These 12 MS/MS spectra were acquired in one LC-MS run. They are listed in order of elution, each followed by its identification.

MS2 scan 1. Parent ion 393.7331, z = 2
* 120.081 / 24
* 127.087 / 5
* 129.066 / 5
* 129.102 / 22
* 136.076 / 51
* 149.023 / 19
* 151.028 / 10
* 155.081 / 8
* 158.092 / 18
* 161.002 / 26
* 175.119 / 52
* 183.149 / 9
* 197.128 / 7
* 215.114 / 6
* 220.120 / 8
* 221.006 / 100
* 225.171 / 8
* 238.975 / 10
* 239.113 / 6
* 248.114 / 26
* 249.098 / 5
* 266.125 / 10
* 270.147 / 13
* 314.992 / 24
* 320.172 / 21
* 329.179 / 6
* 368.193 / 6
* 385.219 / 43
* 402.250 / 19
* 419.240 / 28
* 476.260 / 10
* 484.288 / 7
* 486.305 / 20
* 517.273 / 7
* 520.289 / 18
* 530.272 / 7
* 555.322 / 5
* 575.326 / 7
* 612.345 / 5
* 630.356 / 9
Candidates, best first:
* RIDVAGR - 99%
Modifications: none
Elemental formula: C32H59N13O10
Calculated monoisotopic mass: 785.4508 Da
Bonds covered: 6 of 6
Fragment matches: 175.119 y1; 402.250 y4; 517.273 y5; 630.356 y6; 385.219 b3; 484.288 b4; 555.322 b5; 612.345 b6; 158.092 y1-NH3; 215.114 y2-NH3; 368.193 b3-NH3

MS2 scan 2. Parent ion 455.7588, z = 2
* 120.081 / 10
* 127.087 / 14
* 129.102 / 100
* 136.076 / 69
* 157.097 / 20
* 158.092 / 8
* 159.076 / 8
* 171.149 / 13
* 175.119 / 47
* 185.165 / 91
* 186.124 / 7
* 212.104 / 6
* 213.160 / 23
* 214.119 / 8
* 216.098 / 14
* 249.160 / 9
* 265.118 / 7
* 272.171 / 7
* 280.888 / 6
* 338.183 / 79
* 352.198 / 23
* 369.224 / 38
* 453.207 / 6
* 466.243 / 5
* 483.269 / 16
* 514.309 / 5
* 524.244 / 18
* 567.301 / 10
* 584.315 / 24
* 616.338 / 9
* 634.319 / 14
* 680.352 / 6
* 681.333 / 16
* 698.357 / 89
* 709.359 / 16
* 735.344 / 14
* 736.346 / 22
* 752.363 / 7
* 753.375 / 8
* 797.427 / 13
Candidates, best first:
* LVNTNPPR - 99%
Modifications: none
Elemental formula: C39H67N13O12
Calculated monoisotopic mass: 909.5032 Da
Bonds covered: 7 of 7
Fragment matches: 175.119 y1; 272.171 y2; 369.224 y3; 483.269 y4; 584.315 y5; 698.357 y6; 797.427 y7; 213.160 b2; 158.092 y1-NH3; 352.198 y3-NH3; 466.243 y4-NH3; 680.352 y6-H2O; 681.333 y6-NH3; 185.165 a2; 186.124 internal-VN-CO; 212.104 internal-NP; 214.119 internal-VN; 216.098 internal-NT

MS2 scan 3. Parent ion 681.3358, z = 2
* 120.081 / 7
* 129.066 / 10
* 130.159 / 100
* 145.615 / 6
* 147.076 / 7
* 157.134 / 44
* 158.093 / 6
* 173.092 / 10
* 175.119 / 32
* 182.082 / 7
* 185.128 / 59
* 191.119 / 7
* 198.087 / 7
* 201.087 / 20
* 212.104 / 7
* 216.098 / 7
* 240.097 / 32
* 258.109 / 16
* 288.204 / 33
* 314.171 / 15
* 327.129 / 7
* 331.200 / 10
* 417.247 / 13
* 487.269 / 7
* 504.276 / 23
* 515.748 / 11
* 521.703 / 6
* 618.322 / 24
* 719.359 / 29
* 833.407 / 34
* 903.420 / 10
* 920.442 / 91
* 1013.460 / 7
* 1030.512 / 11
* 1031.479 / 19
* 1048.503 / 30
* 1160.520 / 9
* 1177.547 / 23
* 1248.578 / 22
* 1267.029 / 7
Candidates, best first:
* IAEQSNTNSELR - 99%
Modifications: none
Elemental formula: C54H92N18O23
Calculated monoisotopic mass: 1360.6583 Da
Bonds covered: 11 of 11
Fragment matches: 175.119 y1; 288.204 y2; 417.247 y3; 504.276 y4; 618.322 y5; 719.359 y6; 833.407 y7; 920.442 y8; 1048.503 y9; 1177.547 y10; 1248.578 y11; 185.128 b2; 314.171 b3; 158.093 y1-NH3; 903.420 y8-NH3; 1031.479 y9-NH3; 515.748 y9-H2O++; 1160.520 y10-NH3; 157.134 a2; 173.092 internal-AE-CO; 198.087 internal-QS-H2O; 201.087 internal-AE; 216.098 internal-QS; 240.097 internal-EQ-H2O; 258.109 internal-EQ

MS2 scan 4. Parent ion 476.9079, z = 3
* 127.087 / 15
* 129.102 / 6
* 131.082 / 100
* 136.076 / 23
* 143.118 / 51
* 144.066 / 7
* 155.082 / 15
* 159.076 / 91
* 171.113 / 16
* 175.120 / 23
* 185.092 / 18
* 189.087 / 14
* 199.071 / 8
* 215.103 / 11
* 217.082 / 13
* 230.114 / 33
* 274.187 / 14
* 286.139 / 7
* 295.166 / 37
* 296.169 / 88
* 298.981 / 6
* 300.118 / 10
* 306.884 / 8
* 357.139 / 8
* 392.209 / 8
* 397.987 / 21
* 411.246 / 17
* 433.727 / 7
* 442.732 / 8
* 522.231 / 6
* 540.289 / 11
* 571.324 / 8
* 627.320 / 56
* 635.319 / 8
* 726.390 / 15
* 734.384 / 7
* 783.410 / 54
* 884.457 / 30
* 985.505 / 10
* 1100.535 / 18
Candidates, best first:
* SAAVDTTGVSEHVR - 99%
Modifications: none
Elemental formula: C58H97N19O23
Calculated monoisotopic mass: 1427.7005 Da
Bonds covered: 12 of 13
Fragment matches: 175.120 y1; 274.187 y2; 411.246 y3; 540.289 y4; 627.320 y5; 726.390 y6; 783.410 y7; 392.209 y7++; 884.457 y8; 442.732 y8++; 985.505 y9; 1100.535 y10; 159.076 b2; 230.114 b3; 433.727 y8-H2O++; 131.082 a2; 143.118 internal-AV-CO; 171.113 internal-AV; 189.087 internal-DT-CO; 199.071 internal-DT-H2O; 215.103 internal-VD; 217.082 internal-DT; 286.139 internal-AVD

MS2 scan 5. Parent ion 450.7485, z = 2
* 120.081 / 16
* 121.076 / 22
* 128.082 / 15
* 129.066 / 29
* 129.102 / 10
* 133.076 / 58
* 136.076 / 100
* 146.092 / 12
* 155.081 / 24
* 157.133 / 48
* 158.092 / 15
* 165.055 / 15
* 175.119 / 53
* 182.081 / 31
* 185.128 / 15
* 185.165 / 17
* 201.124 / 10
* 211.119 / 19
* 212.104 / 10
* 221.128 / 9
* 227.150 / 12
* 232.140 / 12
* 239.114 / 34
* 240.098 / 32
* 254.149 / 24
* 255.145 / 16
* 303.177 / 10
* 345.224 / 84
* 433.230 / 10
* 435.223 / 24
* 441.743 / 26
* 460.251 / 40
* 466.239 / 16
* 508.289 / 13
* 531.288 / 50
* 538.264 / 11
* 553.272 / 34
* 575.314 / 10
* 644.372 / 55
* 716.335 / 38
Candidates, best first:
* QQLADLGR - 99%
Modifications: none
Elemental formula: C37H65N13O13
Calculated monoisotopic mass: 899.4825 Da
Bonds covered: 6 of 7
Fragment matches: 175.119 y1; 232.140 y2; 345.224 y3; 460.251 y4; 531.288 y5; 644.372 y6; 158.092 y1-NH3; 239.114 b2-H2O; 240.098 b2-NH3; 538.264 b5-H2O; 441.743 prec-H2O++

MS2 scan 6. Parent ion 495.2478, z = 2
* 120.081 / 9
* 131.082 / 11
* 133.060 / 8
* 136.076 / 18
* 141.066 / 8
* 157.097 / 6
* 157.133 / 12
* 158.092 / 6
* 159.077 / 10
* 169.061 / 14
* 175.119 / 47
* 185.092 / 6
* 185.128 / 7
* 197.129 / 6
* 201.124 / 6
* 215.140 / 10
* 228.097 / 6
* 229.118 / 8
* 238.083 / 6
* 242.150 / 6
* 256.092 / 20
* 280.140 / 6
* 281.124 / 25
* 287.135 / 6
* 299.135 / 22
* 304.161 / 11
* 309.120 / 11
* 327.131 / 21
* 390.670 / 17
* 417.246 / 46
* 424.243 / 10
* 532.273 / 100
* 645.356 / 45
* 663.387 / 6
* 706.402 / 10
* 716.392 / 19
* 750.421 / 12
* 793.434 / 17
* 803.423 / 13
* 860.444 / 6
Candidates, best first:
* EGSAIDLER - 99%
Modifications: none
Elemental formula: C40H68N12O17
Calculated monoisotopic mass: 988.4825 Da
Bonds covered: 8 of 8
Fragment matches: 175.119 y1; 304.161 y2; 417.246 y3; 532.273 y4; 645.356 y5; 716.392 y6; 803.423 y7; 860.444 y8; 158.092 y1-NH3; 287.135 y2-NH3; 169.061 b2-H2O; 256.092 b3-H2O; 327.131 b4-H2O; 159.077 a2; 157.133 internal-AI-CO; 185.128 internal-AI; 201.124 internal-ID-CO; 229.118 internal-ID

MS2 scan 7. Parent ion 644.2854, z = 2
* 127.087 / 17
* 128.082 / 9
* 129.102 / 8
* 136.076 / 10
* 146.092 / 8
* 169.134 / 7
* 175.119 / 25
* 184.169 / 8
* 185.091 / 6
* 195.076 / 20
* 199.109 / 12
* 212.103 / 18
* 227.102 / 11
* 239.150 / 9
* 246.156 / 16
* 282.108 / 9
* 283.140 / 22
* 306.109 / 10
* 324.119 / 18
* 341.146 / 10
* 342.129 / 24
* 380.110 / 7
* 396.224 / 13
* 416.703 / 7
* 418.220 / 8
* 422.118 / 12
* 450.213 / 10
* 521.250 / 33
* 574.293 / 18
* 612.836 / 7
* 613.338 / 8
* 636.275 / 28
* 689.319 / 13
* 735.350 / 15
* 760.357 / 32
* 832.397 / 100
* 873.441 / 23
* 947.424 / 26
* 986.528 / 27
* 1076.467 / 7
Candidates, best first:
* NPEDPVDATACR - 90%
Fragment matches: 175.119 y1; 450.213 y4; 521.250 y5; 636.275 y6; 735.350 y7; 832.397 y8; 416.703 y8++; 947.424 y9; 1076.467 y10; 212.103 b2; 341.146 b3; 195.076 b2-NH3; 324.119 b3-NH3; 199.109 internal-PE-CO; 227.102 internal-PE; 342.129 internal-PED

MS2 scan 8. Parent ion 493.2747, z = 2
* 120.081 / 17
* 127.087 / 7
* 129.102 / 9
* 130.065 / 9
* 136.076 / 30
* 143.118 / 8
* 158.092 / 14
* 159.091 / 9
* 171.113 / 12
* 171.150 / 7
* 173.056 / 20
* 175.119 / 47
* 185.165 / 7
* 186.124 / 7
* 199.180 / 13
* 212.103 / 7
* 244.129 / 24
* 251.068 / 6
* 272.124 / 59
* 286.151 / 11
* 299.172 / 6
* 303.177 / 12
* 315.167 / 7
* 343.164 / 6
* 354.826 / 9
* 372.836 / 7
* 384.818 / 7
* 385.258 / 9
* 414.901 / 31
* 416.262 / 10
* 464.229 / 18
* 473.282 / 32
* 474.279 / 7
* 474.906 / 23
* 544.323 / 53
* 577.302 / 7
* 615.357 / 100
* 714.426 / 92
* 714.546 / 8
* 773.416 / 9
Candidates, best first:
* DGVVAAGLGAR - 99%
Modifications: none
Elemental formula: C41H72N14O14
Calculated monoisotopic mass: 984.5352 Da
Bonds covered: 8 of 10
Fragment matches: 175.119 y1; 303.177 y3; 416.262 y4; 473.282 y5; 544.323 y6; 615.357 y7; 714.426 y8; 173.056 b2; 272.124 b3; 158.092 y1-NH3; 286.151 y3-NH3; 244.129 a3; 143.118 internal-VA-CO; 171.113 internal-VA; 299.172 internal-VAAG

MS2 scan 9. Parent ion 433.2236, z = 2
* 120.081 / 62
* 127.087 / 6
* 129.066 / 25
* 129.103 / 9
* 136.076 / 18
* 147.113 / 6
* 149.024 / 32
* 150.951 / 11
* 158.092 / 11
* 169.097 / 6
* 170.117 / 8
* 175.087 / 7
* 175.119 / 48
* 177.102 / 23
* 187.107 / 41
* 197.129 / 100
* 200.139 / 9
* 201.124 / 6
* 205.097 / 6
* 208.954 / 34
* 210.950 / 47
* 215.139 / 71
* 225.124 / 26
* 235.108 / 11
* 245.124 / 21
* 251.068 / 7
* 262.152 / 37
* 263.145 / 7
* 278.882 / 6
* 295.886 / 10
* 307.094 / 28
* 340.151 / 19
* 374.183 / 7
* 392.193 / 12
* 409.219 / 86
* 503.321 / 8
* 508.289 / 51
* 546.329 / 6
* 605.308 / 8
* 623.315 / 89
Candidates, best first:
* EIDVFSR - 99%
Modifications: none
Elemental formula: C38H60N10O13
Calculated monoisotopic mass: 864.4341 Da
Bonds covered: 5 of 6
Fragment matches: 175.119 y1; 262.152 y2; 409.219 y3; 508.289 y4; 623.315 y5; 158.092 y1-NH3; 245.124 y2-NH3; 392.193 y3-NH3; 605.308 y5-H2O; 225.124 b2-H2O; 340.151 b3-H2O; 215.139 a2; 235.108 internal-FS; 120.081 Imm-F

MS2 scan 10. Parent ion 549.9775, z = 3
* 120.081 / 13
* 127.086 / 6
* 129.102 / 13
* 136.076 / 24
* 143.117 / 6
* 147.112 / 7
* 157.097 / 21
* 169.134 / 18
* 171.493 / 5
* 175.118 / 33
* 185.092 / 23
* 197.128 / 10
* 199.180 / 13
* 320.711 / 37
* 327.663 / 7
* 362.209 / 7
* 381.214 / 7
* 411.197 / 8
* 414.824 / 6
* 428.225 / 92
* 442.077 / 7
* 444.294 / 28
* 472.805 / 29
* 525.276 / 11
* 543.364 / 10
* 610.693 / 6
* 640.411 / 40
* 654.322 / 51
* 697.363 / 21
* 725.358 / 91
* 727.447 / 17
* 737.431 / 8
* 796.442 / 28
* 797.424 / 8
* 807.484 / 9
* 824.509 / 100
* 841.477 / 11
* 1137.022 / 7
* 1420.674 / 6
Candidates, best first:
* RGVDPEAVPSPVVVAR - 99%
Modifications: none
Elemental formula: C72H122N22O22
Calculated monoisotopic mass: 1646.9104 Da
Bonds covered: 10 of 15
Fragment matches: 175.118 y1; 444.294 y4; 543.364 y5; 640.411 y6; 320.711 y6++; 727.447 y7; 824.509 y8; 428.225 b4; 525.276 b5; 654.322 b6; 327.663 b6++; 725.358 b7; 807.484 y8-NH3; 411.197 b4-NH3; 697.363 a7; 129.102 internal-GV-CO; 157.097 internal-GV; 169.134 internal-VP-CO; 185.092 internal-PS; 197.128 internal-VP; 381.214 internal-VPSP

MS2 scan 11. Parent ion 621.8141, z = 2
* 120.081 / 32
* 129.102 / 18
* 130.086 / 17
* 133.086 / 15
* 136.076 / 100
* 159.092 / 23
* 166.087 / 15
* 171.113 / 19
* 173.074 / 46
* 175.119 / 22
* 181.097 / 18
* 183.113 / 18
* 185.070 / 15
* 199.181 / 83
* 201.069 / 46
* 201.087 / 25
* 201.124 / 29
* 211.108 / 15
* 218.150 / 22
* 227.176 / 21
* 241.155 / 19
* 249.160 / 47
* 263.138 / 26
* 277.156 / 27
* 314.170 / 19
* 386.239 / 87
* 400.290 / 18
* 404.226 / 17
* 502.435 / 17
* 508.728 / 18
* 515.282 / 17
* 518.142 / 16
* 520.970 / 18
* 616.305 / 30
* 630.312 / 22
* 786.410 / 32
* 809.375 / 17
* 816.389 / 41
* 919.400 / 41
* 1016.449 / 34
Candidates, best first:
* ILPCWDEPAAK - 90%
Fragment matches: 218.150 y2; 386.239 y4; 515.282 y5; 630.312 y6; 816.389 y7; 919.400 y8; 1016.449 y9; 508.728 y9++; 227.176 b2; 129.102 y1-H2O; 130.086 y1-NH3; 201.124 y2-NH3; 199.181 a2; 159.092 Imm-W

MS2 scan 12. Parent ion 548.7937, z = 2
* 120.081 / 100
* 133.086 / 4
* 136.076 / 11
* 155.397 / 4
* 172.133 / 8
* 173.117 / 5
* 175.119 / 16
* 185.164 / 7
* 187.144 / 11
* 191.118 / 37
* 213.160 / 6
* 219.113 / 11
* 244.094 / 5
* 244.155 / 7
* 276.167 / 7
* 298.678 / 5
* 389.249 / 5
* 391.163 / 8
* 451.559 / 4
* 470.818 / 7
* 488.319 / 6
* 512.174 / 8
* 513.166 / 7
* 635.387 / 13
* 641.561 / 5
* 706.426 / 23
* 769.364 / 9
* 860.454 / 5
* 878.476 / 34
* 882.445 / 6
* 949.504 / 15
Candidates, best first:
* FAGDAFVLTR - 99%
Modifications: none
Elemental formula: C51H77N13O14
Calculated monoisotopic mass: 1095.5713 Da
Bonds covered: 8 of 9
Fragment matches: 175.119 y1; 276.167 y2; 389.249 y3; 488.319 y4; 635.387 y5; 706.426 y6; 878.476 y8; 949.504 y9; 219.113 b2; 391.163 b4; 860.454 y8-H2O; 191.118 a2; 185.164 internal-VL-CO; 213.160 internal-VL; 244.094 internal-AGD; 120.081 Imm-F

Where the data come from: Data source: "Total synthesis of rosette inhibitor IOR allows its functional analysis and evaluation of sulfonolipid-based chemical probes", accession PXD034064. The protein sample was treated with trypsin for digestion.